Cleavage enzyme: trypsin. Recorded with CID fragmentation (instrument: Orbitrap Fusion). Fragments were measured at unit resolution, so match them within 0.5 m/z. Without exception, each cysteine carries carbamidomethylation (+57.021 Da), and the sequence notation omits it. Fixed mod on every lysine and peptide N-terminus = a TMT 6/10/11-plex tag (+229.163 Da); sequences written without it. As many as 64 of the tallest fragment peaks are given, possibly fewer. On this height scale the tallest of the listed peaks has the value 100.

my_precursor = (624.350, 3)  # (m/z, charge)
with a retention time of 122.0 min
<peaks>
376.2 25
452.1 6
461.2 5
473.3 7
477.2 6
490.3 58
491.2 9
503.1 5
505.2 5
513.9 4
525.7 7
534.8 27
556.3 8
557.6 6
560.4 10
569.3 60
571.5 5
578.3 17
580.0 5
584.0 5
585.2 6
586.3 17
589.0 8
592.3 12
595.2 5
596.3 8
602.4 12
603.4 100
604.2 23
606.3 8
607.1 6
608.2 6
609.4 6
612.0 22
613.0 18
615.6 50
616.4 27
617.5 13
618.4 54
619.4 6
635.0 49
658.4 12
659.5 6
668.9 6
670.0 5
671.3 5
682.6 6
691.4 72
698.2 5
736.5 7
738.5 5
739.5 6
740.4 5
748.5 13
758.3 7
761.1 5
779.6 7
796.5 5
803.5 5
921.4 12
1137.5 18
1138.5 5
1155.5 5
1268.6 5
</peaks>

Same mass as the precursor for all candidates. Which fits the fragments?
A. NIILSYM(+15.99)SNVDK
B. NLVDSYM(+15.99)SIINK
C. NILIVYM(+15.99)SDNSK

Final answer: B, NLVDSYM(+15.99)SIINK. b and y ions matched: 3 for A, 12 for B and 3 for C.

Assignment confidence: 99%
Assignments:
y1	376.2
y2	490.3
y3	603.4
y5	803.5
y9^2+	658.4
b3	556.3
b4	671.3
b5	758.3
b6	921.4
b6^2+	461.2
b7^2+	534.8
b8	1155.5
b8^2+	578.3
b9	1268.6
b9^2+	635.0
b10^2+	691.4
b11^2+	748.5
y2-NH3	473.3
y3-NH3	586.3
b8-H2O	1137.5
b8-H2O^2+	569.3
y8-NH3^2+ or y8-H2O^2+	592.3
parent-H2O^3+	618.4
y2 M+1	491.2
y3 M+1	604.2